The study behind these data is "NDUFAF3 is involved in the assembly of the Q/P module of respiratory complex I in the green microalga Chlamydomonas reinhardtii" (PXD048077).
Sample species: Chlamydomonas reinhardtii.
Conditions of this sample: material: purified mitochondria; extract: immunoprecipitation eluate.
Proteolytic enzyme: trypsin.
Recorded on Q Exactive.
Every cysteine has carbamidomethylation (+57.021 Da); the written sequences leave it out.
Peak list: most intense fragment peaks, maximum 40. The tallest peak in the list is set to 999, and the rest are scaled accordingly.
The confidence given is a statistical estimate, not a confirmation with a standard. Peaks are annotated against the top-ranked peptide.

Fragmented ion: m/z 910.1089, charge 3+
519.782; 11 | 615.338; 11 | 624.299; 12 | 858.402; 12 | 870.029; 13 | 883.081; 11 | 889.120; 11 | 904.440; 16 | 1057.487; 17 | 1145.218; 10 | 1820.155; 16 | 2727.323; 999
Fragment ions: 904.440 -> precursor-NH3³⁺, 1057.487 -> b18²⁺
Top hit: MKELLSM[Oxidation]EEMN[Deamidated]TKDTSLDQLLNK
Reliability: 20%
Competing matches: MKELLSMEEM[Oxidation]N[Deamidated]TKDTSLDQLLNK (15%)
Measured neutral mass: 2727.305 Da